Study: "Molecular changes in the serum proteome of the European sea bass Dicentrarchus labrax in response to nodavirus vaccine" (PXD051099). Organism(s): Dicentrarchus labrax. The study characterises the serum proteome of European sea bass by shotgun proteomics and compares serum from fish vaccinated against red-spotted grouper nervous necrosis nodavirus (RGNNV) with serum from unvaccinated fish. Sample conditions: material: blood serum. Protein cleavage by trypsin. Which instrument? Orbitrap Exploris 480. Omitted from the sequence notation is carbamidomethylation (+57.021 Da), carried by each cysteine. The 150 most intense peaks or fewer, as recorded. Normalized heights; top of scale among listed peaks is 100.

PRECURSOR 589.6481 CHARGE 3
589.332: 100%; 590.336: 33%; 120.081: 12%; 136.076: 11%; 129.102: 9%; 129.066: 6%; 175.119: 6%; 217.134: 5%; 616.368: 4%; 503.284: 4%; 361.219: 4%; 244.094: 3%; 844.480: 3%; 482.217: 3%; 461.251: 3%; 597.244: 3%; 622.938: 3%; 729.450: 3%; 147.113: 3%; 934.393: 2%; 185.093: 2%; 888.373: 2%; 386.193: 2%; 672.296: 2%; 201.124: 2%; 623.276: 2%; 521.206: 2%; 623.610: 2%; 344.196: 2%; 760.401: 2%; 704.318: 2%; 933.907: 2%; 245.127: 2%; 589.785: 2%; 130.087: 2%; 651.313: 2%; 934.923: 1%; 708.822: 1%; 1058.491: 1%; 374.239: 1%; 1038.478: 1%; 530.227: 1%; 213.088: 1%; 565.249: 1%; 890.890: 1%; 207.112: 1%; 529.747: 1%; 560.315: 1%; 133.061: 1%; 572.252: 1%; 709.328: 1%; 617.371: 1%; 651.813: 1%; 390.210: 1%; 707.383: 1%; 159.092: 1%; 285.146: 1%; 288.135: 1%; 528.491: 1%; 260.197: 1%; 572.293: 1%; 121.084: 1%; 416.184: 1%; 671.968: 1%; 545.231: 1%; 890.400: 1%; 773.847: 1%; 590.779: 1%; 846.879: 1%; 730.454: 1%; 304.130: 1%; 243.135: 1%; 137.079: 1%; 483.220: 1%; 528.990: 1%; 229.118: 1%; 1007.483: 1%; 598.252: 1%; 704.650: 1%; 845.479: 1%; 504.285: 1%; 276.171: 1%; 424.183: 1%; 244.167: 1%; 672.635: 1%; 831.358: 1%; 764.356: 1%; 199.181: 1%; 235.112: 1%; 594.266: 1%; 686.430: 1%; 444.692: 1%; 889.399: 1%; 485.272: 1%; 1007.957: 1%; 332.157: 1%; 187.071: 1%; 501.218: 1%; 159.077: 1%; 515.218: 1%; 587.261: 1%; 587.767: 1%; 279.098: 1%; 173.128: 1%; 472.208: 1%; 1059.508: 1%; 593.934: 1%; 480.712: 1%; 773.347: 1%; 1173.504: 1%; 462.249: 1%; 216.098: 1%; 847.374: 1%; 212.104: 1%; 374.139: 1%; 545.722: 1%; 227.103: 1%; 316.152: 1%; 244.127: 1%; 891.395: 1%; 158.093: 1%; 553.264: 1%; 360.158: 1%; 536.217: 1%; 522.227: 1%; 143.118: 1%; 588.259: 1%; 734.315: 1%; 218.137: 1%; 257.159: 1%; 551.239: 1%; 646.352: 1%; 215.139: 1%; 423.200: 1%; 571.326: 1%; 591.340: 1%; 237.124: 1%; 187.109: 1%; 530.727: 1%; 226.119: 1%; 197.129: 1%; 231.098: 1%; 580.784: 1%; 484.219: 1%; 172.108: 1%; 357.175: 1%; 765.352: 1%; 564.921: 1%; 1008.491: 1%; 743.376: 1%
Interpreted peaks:
imm F: 120.081
imm F isotope: 121.084
y1-H2O: 129.102
y1-NH3: 130.087
imm Y: 136.076
imm Y isotope: 137.079
y1: 147.113
y2: 260.197
b2: 276.171
int IEN: 357.175
y3: 374.239
y4-H2O: 485.272
y4: 503.284
y4 isotope: 504.285
y5: 616.368
y5 isotope: 617.371
b5: 646.352
y6: 729.450
y6 isotope: 730.454
b6-NH3: 743.376
b6: 760.401
y7: 844.480
y7 isotope: 845.479
b8: 1038.478
Hits:
1) FKLEQNYDLIENLK 99%
Modified residues: none | Formula: C81H127N19O25 | Intensity explained: 19% | Bond coverage: 10 of 13 | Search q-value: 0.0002 | Protein: Serpin peptidase inhibitor, clade D (heparin cofactor), member 1 (serpind1, A0A8C4F9N2) | Residues: 402-415 | Organism: Dicentrarchus labrax
Looks chimeric with: KISLLMPEM[Oxidation]FVAGSAR, charge 3, m/z 589.31; its peaks: y1 175.119, y4 390.210, y5 461.251, y6 560.315, b6 686.430, y7 707.383